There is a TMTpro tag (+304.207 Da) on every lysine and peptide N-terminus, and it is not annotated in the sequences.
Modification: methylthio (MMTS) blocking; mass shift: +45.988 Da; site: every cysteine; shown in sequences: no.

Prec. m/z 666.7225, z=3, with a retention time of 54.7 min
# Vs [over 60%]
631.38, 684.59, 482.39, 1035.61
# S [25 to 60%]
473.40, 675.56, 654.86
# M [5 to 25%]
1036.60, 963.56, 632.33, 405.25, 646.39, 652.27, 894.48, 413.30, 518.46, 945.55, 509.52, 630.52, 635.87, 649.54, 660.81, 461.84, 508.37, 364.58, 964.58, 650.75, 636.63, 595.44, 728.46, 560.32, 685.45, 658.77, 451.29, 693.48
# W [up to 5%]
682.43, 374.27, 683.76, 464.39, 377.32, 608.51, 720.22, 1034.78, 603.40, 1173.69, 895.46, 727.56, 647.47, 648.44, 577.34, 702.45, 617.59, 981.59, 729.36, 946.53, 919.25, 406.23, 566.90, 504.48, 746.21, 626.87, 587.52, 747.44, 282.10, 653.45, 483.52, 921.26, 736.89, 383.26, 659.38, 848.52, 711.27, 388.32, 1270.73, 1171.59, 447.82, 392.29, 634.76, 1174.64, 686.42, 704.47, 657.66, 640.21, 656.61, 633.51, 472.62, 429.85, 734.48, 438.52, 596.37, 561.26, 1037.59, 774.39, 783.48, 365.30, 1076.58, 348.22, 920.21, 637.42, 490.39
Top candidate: no peptide assigned
Measured neutral mass: 1997.146 Da

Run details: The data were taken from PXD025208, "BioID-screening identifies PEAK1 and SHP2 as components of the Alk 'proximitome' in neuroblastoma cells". Species: Homo sapiens. Protein cleavage by trypsin. Spectra from Orbitrap Fusion Lumos, fragmentation method CID. Fragment tolerance: 0.5 m/z.